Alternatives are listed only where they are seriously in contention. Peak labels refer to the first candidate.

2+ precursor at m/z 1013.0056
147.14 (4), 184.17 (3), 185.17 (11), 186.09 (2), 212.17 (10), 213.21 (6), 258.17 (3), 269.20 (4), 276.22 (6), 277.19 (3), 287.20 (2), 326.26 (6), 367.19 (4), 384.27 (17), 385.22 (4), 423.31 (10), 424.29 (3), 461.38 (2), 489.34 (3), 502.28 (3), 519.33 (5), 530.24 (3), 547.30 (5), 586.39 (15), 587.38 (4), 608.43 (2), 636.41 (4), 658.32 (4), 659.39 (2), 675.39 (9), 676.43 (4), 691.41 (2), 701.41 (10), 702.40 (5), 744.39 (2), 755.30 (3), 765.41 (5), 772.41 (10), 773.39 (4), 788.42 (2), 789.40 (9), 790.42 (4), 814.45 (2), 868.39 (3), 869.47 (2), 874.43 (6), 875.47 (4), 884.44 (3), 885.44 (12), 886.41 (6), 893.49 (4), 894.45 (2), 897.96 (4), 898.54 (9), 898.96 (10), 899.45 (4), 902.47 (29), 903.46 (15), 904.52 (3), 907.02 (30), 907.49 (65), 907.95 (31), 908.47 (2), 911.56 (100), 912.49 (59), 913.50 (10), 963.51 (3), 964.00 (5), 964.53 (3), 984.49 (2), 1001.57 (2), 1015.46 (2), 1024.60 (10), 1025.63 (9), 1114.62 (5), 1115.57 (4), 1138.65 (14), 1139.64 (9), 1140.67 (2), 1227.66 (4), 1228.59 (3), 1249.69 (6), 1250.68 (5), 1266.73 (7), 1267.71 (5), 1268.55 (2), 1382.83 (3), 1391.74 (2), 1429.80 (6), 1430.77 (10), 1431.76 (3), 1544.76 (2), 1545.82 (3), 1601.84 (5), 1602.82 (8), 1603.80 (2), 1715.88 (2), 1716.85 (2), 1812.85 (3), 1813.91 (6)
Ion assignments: y(1) = 147.14 | y(2) = 276.22 | y(3) = 423.31 | y(4) = 586.39 | y(5) = 701.41 | y(6) = 814.45 | y(7) = 911.56 | y(8) = 1024.60 | y(9) = 1138.65 | y(10) = 1266.73 | y(11) = 1429.80 | y(12) = 1544.76 | y(13) = 1601.84 | y(14) = 1715.88 | y(15) = 1812.85 | y(15)++ = 907.02 | y(16)++ = 963.51 | b(2) = 213.21 | b(4) = 424.29 | b(9) = 1001.57 | b(10) = 1114.62 | b(14) = 1602.82 | y(2)-H2O = 258.17 | y(7)-H2O = 893.49 | y(10)-NH3 = 1249.69 | b(9)-NH3 = 984.49 | a(2) = 185.17 | y(4) isotope = 587.38 | y(5) isotope = 702.40 | y(7) isotope = 912.49 | b(10) isotope = 1115.57 | y(9) isotope = 1139.64 | y(10)-NH3 isotope = 1250.68 | y(10) isotope = 1267.71 | b(14) isotope = 1603.80 | y(14) isotope = 1716.85
First choice: VLPNGDYQNIPIDYFEK
Reliability: 99%
Calculated mass: 2023.9891 Da; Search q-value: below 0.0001; Source protein: DNA-directed RNA polymerase subunit Rpo6 (rpo6, A9A2B7); Location: 166-182; Observed mass: 2023.997 Da; Stretches of unproven order: none

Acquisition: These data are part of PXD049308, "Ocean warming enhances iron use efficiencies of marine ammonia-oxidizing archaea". Source organism: Nitrosopumilus maritimus SCM1. Proteins were digested with trypsin. For these measurements the instrument was Orbitrap Fusion. Fragment masses are of low resolution, good to about 0.5 m/z.